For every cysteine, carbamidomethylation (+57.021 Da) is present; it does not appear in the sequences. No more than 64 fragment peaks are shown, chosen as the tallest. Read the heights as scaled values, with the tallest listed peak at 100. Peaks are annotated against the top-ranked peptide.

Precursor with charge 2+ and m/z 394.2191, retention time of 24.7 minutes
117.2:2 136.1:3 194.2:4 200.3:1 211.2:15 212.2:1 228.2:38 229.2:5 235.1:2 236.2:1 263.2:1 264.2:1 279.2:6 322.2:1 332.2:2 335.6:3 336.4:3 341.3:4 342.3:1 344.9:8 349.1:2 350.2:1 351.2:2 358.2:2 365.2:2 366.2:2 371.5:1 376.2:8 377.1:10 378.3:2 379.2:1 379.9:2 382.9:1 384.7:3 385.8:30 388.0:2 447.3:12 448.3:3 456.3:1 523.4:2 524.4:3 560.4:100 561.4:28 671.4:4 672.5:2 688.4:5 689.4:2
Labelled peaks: 332.2: y3 +NAK | 447.3: y4 +D | 560.4: y5 +I | 688.4: y6 +Q | 344.9: y6 2+ | 228.2: b2 +VQ | 341.3: b3 +I | 671.4: y6-NH3 | 211.2: b2-NH3 | 448.3: y4 13C | 561.4: y5 13C | 672.5: y6-NH3 13C | 689.4: y6 13C
Leading candidate: VQIDNAK
Probability: 95%
Alternatives: nothing close
Formula: C33H58N10O12; Theoretical neutral mass: 786.4236 Da; Precursor mass error: +0.1 ppm; Explained intensity: 67%; Backbone bonds with an ion: 4 of 6; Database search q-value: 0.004; Measured neutral mass: 786.424 Da; Termini: one end was not made by the enzyme; Residues the ladder does not order: N5-K7

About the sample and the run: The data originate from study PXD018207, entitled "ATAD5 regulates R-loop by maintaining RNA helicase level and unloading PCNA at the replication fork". Species: Homo sapiens. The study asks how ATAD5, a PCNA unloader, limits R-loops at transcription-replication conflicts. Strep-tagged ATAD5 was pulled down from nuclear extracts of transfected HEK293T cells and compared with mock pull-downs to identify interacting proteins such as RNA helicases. Conditions of this sample: strain: HEK293T; material: nuclear extract; extract: Strep-Tactin pull-down. Peptides were generated by digestion with trypsin. The fragmentation method was CID, and the measurements were made on Orbitrap Fusion Lumos. The fragment scans are low resolution (about ±0.5 m/z).